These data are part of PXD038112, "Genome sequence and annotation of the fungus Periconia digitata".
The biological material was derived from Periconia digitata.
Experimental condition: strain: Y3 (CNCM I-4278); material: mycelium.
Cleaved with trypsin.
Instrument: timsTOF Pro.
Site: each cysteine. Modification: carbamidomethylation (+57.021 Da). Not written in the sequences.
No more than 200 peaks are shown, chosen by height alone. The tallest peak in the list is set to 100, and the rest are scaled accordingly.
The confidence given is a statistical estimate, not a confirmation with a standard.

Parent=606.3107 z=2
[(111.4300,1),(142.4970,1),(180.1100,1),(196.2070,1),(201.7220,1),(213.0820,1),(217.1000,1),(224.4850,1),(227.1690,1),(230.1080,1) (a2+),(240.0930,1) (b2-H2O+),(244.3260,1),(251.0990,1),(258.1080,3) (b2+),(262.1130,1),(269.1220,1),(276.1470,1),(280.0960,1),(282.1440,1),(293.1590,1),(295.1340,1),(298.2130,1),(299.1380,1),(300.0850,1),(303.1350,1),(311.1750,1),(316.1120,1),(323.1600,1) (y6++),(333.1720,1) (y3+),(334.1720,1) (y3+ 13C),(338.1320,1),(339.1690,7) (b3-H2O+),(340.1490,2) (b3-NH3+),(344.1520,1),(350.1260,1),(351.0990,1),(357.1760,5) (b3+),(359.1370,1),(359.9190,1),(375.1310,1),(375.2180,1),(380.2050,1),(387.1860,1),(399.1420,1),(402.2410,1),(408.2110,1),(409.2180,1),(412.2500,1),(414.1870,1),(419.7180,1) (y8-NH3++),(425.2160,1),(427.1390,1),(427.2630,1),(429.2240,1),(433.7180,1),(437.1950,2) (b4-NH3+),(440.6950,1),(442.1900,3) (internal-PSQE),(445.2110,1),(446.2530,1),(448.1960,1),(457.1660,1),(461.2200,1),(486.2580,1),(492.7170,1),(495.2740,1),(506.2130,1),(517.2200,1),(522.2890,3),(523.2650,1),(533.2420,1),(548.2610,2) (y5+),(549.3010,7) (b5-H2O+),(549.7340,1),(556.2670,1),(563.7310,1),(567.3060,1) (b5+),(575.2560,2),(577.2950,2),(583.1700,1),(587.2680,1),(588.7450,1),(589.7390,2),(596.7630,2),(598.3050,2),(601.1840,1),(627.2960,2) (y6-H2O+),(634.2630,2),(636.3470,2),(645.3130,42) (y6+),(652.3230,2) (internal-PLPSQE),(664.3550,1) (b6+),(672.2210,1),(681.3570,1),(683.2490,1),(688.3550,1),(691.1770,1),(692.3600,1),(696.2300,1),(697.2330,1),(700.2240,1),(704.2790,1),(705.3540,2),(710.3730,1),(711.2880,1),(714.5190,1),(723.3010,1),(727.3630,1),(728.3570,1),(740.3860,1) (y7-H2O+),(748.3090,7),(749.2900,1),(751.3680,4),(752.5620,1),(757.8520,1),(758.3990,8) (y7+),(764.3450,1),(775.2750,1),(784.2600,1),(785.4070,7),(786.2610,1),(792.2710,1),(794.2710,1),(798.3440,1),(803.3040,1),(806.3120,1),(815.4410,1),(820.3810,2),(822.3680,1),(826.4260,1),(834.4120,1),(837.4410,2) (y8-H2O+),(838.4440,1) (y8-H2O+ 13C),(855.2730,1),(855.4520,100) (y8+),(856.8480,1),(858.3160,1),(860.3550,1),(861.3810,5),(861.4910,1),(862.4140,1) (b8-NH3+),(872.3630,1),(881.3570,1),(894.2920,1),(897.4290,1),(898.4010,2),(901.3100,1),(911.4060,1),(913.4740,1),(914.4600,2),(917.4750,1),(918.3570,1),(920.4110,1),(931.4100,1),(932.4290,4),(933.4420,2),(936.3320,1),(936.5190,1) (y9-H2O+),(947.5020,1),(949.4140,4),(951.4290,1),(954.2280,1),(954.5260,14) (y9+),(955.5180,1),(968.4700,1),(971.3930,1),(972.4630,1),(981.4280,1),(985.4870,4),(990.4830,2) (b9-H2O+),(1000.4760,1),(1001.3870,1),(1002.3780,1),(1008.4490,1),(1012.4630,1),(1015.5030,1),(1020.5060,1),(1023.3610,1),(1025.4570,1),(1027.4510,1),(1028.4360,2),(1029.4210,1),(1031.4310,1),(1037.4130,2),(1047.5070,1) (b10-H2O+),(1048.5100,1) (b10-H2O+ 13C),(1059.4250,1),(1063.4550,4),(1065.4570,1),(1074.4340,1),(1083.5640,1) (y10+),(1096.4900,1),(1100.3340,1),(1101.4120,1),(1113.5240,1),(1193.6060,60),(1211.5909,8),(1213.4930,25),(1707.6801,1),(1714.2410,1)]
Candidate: QEVPLPSQEGK (confident, 99%)
Modifications: none
Formula: C52H86N14O19
Monoisotopic mass: 1210.6194 Da
Precursor error: -10.3 ppm
Bond coverage: 7 of 10
Taxon: Periconia digitata